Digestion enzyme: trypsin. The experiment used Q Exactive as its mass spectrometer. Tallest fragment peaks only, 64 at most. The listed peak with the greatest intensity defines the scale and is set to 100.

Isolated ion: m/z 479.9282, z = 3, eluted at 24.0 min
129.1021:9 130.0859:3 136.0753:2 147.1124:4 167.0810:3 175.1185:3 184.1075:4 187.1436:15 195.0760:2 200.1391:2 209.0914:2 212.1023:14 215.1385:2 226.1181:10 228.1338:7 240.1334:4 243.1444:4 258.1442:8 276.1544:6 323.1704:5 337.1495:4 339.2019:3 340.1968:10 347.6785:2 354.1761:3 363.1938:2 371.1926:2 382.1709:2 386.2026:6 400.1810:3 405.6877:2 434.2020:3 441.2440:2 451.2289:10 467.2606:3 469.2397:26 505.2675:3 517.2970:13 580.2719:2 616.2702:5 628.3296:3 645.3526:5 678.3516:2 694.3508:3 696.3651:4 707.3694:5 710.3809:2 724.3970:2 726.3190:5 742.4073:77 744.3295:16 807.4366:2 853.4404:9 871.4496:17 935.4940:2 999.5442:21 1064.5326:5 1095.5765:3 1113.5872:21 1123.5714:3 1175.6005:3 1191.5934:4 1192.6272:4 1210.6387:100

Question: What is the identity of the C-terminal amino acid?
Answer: It is lysine (K).

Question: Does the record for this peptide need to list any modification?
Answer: No.

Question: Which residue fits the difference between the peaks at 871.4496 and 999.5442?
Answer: A gap of 128.0946 fits lysine (K), residue mass 128.0950.

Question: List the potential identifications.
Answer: GGLPNKEPQIQEK
Conf.: 0.99

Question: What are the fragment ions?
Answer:
- 147.1124: y1
- 276.1544: y2
- 517.2970: y4
- 645.3526: y5
- 742.4073: y6
- 871.4496: y7
- 999.5442: y8
- 1113.5872: y9
- 1210.6387: y10
- 228.1338: b3
- 696.3651: b7
- 129.1021: y1-H2O
- 130.0859: y1-NH3
- 258.1442: y2-H2O
- 386.2026: y3-H2O
- 628.3296: y5-NH3
- 724.3970: y6-H2O
- 363.1938: y6-NH3++
- 853.4404: y7-H2O
- 1095.5765: y9-H2O
- 1192.6272: y10-H2O
- 678.3516: b7-H2O
- 200.1391: a3
- 184.1075: internal PN-CO
- 212.1023: internal PN
- 226.1181: internal PQ
- 243.1444: internal NK
- 339.2019: internal PQI
- 340.1968: internal PNK
- 371.1926: internal IQE
- 467.2606: internal PQIQ
- 469.2397: internal PNKE
- 694.3508: internal PNKEPQ

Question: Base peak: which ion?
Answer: m/z 1210.6387 is y10: the last 10 residues (PNKEPQIQEK), charge 1+.

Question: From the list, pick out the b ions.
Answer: b3 and b7.